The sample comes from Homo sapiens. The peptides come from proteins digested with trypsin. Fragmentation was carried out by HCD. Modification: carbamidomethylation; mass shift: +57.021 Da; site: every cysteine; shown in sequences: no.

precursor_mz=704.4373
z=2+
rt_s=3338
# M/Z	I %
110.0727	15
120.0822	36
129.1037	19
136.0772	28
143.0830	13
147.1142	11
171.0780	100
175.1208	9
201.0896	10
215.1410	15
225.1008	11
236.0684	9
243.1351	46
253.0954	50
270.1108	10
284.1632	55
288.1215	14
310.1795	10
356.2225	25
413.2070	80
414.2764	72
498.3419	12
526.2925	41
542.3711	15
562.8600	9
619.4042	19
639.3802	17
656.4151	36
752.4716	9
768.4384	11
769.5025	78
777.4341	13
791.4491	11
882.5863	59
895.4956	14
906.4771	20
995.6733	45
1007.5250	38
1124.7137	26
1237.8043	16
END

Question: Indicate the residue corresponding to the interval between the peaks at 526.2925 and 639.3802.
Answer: Observed difference: 113.0877. Matching residue: leucine or isoleucine (L/I). Residue mass: 113.0841.

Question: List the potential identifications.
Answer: [Acetyl]-QLELILNKPGLK (confidence 99%)

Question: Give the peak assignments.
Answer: 171.08 (b1) | 413.21 (b3) | 769.50 (y7) | 414.28 (y4) | 882.59 (y8) | 284.16 (b2) | 243.14 (int LE) | 995.67 (y9) | 526.29 (b4) | 656.42 (y6) | 1124.71 (y10) | 356.22 (int LEL) | 129.10 (y1-H2O) | 619.40 (y11^2) | 639.38 (b5) | 1237.80 (y11) | 542.37 (y5) | 215.14 (int LE-CO) | 143.08 (a1) | 498.34 (y9^2) | 147.11 (y1) | 752.47 (y7-NH3) | 562.86 (y10^2)

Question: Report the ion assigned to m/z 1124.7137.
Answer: Assignment for m/z 1124.7137: y10, i.e. the last 10 residues (ELILNKPGLK), charge 1+.